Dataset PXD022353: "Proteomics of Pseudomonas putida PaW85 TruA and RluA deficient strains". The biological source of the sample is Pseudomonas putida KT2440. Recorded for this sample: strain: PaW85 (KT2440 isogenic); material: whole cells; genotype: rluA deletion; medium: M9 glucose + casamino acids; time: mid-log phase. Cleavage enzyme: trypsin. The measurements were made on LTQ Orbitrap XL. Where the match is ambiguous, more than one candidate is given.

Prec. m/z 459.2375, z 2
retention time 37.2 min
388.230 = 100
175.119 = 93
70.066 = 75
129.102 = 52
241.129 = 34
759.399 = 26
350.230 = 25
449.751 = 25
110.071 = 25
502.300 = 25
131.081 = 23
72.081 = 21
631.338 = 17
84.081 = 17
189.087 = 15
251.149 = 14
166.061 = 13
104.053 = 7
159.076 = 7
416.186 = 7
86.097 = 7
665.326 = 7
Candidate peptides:
1) ASGAEVVER | 0.98
Mods: none; Formula: C37H64N12O15; Theoretical neutral mass: 916.4614 Da; Error: -1.0 ppm; Explained intensity: 33%; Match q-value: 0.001; Protein: Glycosyl transferase, group 2 family protein (PP_3140, Q88I61); Location: 94-102; Species: Pseudomonas putida
Ions assigned:
388.230 = 100 [unknown]
175.119 = 93 [y1]
70.066 = 75 [unknown]
129.102 = 52 [unknown]
241.129 = 34 [unknown]
759.399 = 26 [y7]
350.230 = 25 [unknown]
449.751 = 25 [unknown]
110.071 = 25 [unknown]
502.300 = 25 [y4]
131.081 = 23 [a2]
72.081 = 21 [V immonium]
631.338 = 17 [y5]
84.081 = 17 [unknown]
189.087 = 15 [unknown]
251.149 = 14 [unknown]
166.061 = 13 [unknown]
104.053 = 7 [unknown]
159.076 = 7 [b2]
416.186 = 7 [unknown]
86.097 = 7 [unknown]
665.326 = 7 [unknown]